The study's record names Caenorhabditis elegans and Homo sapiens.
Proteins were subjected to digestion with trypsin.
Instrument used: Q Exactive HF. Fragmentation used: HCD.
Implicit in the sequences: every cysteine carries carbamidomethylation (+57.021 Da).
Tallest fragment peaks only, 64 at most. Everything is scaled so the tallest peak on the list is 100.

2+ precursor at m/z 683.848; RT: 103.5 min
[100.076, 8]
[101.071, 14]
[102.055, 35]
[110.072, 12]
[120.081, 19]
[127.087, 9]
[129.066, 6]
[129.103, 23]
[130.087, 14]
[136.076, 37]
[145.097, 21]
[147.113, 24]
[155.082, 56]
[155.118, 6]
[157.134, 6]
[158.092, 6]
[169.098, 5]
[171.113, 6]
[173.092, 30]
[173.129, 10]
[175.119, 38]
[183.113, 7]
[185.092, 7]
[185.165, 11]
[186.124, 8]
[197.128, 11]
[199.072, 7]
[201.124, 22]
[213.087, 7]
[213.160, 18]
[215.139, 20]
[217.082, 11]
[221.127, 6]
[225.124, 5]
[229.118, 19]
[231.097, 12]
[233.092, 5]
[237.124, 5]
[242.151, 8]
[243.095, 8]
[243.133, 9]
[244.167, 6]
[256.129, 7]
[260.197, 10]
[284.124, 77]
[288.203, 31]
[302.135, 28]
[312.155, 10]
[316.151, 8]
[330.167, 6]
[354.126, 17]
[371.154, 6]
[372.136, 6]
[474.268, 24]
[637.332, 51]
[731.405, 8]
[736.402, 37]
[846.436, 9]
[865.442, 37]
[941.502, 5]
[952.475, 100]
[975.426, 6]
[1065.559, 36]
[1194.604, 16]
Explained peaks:
y1 +R: 175.119
y2 +I: 288.203
y4 +GE: 474.268
y5 +Y: 637.332
y6 +V: 736.402
y7 +E: 865.442
y8 +S: 952.475
y9 +L: 1065.559
y10 +E: 1194.604
b2 +AT: 173.092
b3 +E: 302.135
y1-NH3: 158.092
b2-H2O: 155.082
b3-H2O: 284.124
a2: 145.097
int LS-CO: 173.129
int LS-H2O: 183.113
int SE-H2O: 199.072
int LS: 201.124
int TE-H2O: 213.087
int EL-CO: 215.139
int SE: 217.082
int EL-H2O: 225.124
int EV: 229.118
int TE: 231.097
int EL: 243.133
int ELS-H2O: 312.155
int SEV: 316.151
int ELS: 330.167
imm. E: 102.055
imm. Y: 136.076
Best candidate: ATELSEVYGEIR
Est. probability: 0.99
Intensity explained: 72%
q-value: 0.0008
From protein: Ubiquitin thioesterase otubain-like (otub-1, Q9XVR6)
Position in protein: 69-80
Protein's organism: Caenorhabditis elegans
Measured neutral mass: 1365.681 Da